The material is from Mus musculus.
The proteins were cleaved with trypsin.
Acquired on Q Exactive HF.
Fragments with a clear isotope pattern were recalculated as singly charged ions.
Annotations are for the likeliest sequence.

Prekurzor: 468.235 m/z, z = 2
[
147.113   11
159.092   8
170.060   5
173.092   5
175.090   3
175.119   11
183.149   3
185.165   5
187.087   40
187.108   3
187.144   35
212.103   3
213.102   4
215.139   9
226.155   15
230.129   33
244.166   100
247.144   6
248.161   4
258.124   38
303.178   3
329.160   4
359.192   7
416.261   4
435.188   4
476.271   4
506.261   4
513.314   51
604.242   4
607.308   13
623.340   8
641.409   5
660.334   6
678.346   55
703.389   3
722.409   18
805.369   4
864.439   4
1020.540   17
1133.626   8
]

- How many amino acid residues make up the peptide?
  8 residues in total.

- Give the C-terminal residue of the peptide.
  K (lysine).

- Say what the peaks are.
  y1 +K at 147.11 | y2 +P at 244.17 | y3 +D at 359.19 | y4 +F at 506.26 | y5 +T at 607.31 | y6 +A at 678.35 | b2 +AW at 258.12 | b3 +A at 329.16 | y2-H2O at 226.16 | y6-H2O at 660.33 | a2 at 230.13 | int. AT at 173.09 | int. ATFD at 435.19 | immonium W at 159.09

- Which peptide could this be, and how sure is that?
  1) AWATFDPK (confidence 99%)

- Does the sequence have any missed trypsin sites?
  No.

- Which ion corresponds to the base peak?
  mz=244.166; ion=y2; description=the last 2 residues (PK), charge 1+

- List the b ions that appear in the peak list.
  b2 and b3.

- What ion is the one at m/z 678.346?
  Ion y6 is the peak at m/z 678.346: the last 6 residues (ATFDPK), charge 1+.